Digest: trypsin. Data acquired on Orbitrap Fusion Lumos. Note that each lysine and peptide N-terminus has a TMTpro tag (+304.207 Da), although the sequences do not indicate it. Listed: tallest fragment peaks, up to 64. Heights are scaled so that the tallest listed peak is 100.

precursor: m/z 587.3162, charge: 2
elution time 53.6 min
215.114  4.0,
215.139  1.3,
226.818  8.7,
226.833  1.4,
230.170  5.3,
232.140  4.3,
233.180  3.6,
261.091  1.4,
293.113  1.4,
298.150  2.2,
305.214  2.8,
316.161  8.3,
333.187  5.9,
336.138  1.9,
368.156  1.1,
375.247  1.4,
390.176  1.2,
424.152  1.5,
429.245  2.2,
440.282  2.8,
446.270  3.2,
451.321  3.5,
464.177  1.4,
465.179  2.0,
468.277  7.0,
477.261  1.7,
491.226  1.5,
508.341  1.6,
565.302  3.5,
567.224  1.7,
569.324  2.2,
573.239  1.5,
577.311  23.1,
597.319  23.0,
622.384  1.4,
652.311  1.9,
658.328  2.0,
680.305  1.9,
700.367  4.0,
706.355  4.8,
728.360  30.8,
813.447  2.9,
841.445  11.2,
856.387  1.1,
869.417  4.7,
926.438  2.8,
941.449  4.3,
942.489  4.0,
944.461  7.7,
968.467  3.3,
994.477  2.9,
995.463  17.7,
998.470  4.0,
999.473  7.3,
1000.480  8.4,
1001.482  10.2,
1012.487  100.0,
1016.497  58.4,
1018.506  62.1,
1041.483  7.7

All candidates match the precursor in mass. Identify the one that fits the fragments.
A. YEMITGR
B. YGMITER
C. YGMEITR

(A)

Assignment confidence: confident
Peak assignments: 215.114 y2-NH3, 232.140 y2, 305.214 whole tag, 316.161 y3-NH3, 333.187 y3, 429.245 y4-NH3, 440.282 a1, 446.270 y4, 468.277 b1, 569.324 a2, 577.311 y5, 597.319 b2, 700.367 a3, 706.355 y6, 728.360 b3, 813.447 a4, 841.445 b4, 942.489 b5